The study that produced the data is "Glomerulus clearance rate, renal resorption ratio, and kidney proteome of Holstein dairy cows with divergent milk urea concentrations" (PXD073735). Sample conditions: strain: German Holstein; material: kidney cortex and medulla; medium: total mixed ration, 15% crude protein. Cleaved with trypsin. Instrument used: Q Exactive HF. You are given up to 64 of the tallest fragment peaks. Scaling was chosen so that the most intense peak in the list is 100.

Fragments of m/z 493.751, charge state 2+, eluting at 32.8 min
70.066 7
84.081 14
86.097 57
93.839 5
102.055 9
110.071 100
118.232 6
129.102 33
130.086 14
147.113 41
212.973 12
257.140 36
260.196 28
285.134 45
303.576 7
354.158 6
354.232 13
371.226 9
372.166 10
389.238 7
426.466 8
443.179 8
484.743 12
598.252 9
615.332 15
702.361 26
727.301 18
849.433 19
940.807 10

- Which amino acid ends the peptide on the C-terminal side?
  K = lysine.

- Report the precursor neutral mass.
  985.487 Da. Working: subtract the proton mass 1.00728 from the m/z, then multiply by 2.

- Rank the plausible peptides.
  HFSPEELK
Assignment confidence: 0.99

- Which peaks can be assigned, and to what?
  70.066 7 immonium P
84.081 14 immonium K-NH3
86.097 57 immonium L/I
93.839 5 n/a
102.055 9 immonium E
110.071 100 immonium H
118.232 6 n/a
129.102 33 y1-H2O
130.086 14 y1-NH3
147.113 41 y1
212.973 12 n/a
257.140 36 a2
260.196 28 y2
285.134 45 b2
303.576 7 n/a
354.158 6 b3-H2O
354.232 13 n/a
371.226 9 y3-H2O
372.166 10 b3
389.238 7 y3
426.466 8 n/a
443.179 8 int SPEE
484.743 12 parent-H2O^2+
598.252 9 b5
615.332 15 y5
702.361 26 y6
727.301 18 b6
849.433 19 y7
940.807 10 n/a

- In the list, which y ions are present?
  y1, y2, y3, y5, y6 and y7.